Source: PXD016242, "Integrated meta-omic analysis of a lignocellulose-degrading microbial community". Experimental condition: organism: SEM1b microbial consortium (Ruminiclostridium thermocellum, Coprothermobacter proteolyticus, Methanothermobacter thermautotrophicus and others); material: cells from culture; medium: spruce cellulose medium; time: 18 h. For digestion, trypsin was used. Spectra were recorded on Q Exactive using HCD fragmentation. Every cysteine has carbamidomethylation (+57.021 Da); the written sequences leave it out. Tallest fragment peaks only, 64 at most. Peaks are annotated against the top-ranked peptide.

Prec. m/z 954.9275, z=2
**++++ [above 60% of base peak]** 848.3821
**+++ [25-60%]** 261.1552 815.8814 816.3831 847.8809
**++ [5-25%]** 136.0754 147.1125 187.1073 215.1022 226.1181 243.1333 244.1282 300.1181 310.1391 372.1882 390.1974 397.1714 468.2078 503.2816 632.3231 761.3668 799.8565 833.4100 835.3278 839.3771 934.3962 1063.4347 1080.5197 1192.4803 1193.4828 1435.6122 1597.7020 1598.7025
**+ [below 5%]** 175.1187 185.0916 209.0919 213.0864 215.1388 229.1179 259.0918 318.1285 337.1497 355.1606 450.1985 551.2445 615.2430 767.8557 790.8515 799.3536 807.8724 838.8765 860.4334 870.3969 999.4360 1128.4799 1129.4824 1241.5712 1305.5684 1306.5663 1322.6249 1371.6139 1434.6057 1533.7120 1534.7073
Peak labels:
ion	m/z
imm. Y	136.0754
y1	147.1125
a2	187.1073
b2	215.1022
y2-NH3	244.1282
y2	261.1552
internal PDS	300.1181
internal PPD	310.1391
y3-H2O	372.1882
y3	390.1974
internal PPDS	397.1714
internal PPDSA	468.2078
y4	503.2816
internal PPDSAM(ox)	615.2430
y5	632.3231
y6	761.3668
y14²⁺	799.3536
y15-CH4SO²⁺	815.8814
y15-CH4SO²⁺ M+1	816.3831
y15-H2O²⁺	838.8765
y15-H2O²⁺ M+1	839.3771
y15²⁺	847.8809
y15²⁺ M+1	848.3821
y7	860.4334
y9	1080.5197
y14-CH4SO	1533.7120
y14-CH4SO M+1	1534.7073
y14	1597.7020
y14 M+1	1598.7025
Candidates, best first:
1. DVPPDSAM(ox)GYVEELENK (almost certain)
Chemical formula: C81H125N19O32S
Error: -2.8 ppm
Taxon: Acetivibrio thermocellus
Observed mass: 1907.840 Da